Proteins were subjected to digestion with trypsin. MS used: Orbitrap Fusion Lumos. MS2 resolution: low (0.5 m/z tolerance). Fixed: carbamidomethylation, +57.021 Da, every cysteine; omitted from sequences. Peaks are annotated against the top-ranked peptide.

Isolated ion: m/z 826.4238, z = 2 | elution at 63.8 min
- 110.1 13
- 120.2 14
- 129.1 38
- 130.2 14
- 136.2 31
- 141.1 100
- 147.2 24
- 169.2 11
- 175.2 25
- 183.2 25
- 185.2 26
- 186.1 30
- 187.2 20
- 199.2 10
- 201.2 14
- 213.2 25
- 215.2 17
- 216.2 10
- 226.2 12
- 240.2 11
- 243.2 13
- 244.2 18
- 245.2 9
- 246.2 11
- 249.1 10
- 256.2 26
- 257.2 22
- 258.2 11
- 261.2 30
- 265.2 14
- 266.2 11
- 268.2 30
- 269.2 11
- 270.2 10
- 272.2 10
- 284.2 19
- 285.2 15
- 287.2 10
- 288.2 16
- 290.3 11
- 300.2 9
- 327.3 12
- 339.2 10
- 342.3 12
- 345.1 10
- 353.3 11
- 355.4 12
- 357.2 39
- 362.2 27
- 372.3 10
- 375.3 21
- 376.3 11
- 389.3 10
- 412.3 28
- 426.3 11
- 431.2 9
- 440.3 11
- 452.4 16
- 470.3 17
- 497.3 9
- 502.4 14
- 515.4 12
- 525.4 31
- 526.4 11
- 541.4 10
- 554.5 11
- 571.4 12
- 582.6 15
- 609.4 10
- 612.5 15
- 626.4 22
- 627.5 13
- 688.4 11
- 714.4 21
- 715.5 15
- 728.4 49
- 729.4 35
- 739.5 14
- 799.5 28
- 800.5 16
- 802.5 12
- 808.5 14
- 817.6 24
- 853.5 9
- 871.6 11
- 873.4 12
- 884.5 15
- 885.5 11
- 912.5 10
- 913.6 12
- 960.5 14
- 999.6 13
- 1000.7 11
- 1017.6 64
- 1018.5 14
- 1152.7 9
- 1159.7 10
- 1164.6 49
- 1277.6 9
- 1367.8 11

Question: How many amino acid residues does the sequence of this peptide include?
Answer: 16 residues long.

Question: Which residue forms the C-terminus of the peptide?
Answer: K, lysine.

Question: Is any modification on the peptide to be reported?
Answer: No reportable modification.

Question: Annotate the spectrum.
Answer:
m/z 147.2: y1
m/z 284.2: y2
m/z 355.4: y3
m/z 412.3: y4
m/z 525.4: y5
m/z 688.4: y6
m/z 802.5: y7
m/z 873.4: y8
m/z 960.5: y9
m/z 1017.6: y10
m/z 1164.6: y11
m/z 1277.6: y12
m/z 739.5: y14^2
m/z 175.2: b2
m/z 375.3: b4
m/z 129.1: y1-H2O
m/z 999.6: y10-H2O
m/z 256.2: b3-H2O
m/z 357.2: b4-H2O
m/z 470.3: b5-H2O
m/z 246.2: a3
m/z 817.6: precursor-H2O^2
m/z 110.1: imm H
m/z 120.2: imm F
m/z 136.2: imm Y
m/z 526.4: y5+i
m/z 1018.5: y10+i

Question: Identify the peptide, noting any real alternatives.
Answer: SSVTLFGSANYLGAHK
Chance of being right: 99%
Runners-up: -